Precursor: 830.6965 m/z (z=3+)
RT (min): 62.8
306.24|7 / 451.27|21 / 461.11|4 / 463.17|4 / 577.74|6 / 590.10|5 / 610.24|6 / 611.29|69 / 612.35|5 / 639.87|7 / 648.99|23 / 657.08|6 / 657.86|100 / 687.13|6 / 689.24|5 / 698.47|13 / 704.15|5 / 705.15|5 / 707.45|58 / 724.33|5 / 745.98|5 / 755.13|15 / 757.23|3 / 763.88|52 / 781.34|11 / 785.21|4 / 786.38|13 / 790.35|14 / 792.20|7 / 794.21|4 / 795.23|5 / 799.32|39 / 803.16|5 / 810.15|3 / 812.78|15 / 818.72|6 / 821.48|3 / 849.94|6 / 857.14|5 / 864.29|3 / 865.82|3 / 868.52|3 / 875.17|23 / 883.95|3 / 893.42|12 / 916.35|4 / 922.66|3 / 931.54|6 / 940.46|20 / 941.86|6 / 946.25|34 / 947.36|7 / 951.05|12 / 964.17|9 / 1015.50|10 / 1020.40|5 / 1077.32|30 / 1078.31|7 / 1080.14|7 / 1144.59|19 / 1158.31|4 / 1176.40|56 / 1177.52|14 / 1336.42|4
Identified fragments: 306.24: y2(2+); 451.27: y1; 461.11: b3; 463.17: y6(2+); 577.74: y8(2+); 590.10: b4; 611.29: y2; 612.35: y2 isotope; 648.99: y9-H2O(2+); 657.86: y9(2+); 687.13: b5-H2O; 698.47: y10-H2O(2+); 705.15: b5; 707.45: y10(2+); 724.33: y3; 755.13: y11-H2O(2+) or y11-NH3(2+); 763.88: y11(2+); 781.34: y4; 790.35: y12-H2O(2+); 792.20: b6; 799.32: y12(2+); 849.94: y13(2+); 868.52: y5; 875.17: b7-H2O; 883.95: b16(2+); 893.42: y14(2+); 940.46: b17(2+); 946.25: b8-H2O; 947.36: b8-H2O isotope; 951.05: y15(2+); 964.17: b8; 1015.50: y16(2+); 1020.40: b18(2+); 1077.32: b9; 1078.31: b9 isotope; 1080.14: y17(2+); 1144.59: y18(2+); 1176.40: b10; 1177.52: b10 isotope; 1336.42: b11
Shortlist:
1. [+42.0106]-C[+57.0215]EEEDSTALVC[+57.0215]DNGSGLC[+57.0215]K[+304.2071] - 99%
Elemental formula: C92[13C]7H161N25[15N]2O41S3
Calculated mass: 2489.0681 Da
Precursor mass error: -0.2 ppm
Intensity explained: 85%
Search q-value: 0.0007
Residues the ladder does not order: D12-N13

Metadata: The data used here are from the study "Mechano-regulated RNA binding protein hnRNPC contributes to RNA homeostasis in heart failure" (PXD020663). The sample is from Homo sapiens. Digestion was done with trypsin. The measurements used Orbitrap Fusion Lumos as the mass spectrometer and CID for fragmentation. Fragments were measured at unit resolution, so match them within 0.5 m/z.